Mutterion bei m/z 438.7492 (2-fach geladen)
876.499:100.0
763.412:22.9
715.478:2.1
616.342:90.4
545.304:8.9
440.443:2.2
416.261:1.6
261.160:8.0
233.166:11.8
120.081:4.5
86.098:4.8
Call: LFAEQIR [50%]; alternatively IFAEQIR [50%]
The I/L forms fit the peaks equally well.
Precursor neutral mass: 875.484 Da
Peak assignments, assuming the first: 86.098 imm. L/I, 120.081 imm. F, 233.166 a2, 261.160 b2, 416.261 y3, 545.304 y4, 616.342 y5, 763.412 y6, 876.499 parent

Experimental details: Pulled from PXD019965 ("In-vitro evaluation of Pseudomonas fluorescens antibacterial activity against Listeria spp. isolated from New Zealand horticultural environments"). Organism(s): Pseudomonas fluorescens. Pseudomonas fluorescens isolates from an apple packhouse that inhibit Listeria on solid media were profiled by whole-cell lysate proteomics to compare secretion system proteins, especially the type VI secretion system, among strains. Four strains were analysed. Sample details: material: cells; medium: BHI broth; time: 24 h growth; extract: whole-cell lysate, tryptic digest. Cleavage enzyme: trypsin. The measurements were made on TripleTOF 6600.